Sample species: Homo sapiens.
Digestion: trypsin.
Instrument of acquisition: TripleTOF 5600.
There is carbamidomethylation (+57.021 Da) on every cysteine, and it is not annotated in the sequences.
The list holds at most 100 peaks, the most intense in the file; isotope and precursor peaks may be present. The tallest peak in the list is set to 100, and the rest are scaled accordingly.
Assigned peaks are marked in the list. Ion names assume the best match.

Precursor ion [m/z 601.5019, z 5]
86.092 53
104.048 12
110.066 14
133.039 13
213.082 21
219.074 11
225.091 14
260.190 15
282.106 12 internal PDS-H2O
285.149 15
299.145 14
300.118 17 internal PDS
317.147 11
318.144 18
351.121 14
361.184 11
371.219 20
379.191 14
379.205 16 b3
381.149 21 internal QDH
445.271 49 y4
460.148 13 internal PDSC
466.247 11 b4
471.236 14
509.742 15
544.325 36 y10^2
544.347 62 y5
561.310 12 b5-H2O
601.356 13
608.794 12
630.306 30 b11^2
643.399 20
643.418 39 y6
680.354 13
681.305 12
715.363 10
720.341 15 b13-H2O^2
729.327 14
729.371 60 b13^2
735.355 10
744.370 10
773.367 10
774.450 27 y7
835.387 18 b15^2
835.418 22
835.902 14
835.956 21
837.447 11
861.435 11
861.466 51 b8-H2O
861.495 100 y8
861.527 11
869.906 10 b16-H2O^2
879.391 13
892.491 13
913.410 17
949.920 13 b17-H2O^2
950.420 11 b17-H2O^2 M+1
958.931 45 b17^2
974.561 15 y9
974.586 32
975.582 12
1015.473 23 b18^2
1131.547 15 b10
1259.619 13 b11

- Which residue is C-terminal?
  K, that is, lysine.

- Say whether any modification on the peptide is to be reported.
  No, nothing to report.

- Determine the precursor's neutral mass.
  3002.473 Da, the result of (m/z minus 1.00728) times 5.

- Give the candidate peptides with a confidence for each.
  IQHSITAQDHQPTPDSCIISMVVGQLK
Estimated confidence: 0.99
Also possible: none in contention

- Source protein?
  Nuclear transport factor 2 (NUTF2, P61970), residues 64 to 90.

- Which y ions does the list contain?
  y4, y5, y6, y7, y8, y9 and y10.

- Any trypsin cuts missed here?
  There are none.

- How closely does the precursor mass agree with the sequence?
  Taking 601.5064 as the calculated m/z, the error equals -7.4 ppm.